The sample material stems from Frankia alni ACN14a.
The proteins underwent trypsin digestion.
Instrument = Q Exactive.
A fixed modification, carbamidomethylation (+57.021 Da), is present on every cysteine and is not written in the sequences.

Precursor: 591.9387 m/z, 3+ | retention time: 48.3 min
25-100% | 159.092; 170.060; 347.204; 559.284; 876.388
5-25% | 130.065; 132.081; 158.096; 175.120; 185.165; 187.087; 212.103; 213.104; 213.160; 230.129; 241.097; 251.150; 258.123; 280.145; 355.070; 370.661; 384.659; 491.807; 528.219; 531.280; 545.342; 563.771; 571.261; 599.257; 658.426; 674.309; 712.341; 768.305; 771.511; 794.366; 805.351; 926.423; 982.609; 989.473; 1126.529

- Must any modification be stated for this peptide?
  None to report.

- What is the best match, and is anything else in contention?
  WADQFHLAMDPDTAR
Estimated probability: 99%

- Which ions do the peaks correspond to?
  [(159.092, "imm(W)"), (175.120, "y1"), (230.129, "a2"), (251.150, "HL internal"), (258.123, "b2"), (280.145, "y5^2+"), (347.204, "y3"), (384.659, "b6-17^2+"), (528.219, "DQFH internal"), (559.284, "y5"), (563.771, "y10^2+"), (599.257, "b10-18^2+"), (674.309, "y6"), (768.305, "b6-17"), (794.366, "y14^2+"), (805.351, "y7"), (876.388, "y8"), (989.473, "y9"), (1126.529, "y10")]
Probable second peptide in the scan: TTPNLLTVAVR/2 at m/z 592.85, with y5 545.342, y6 658.426, y7 771.511, y9 982.609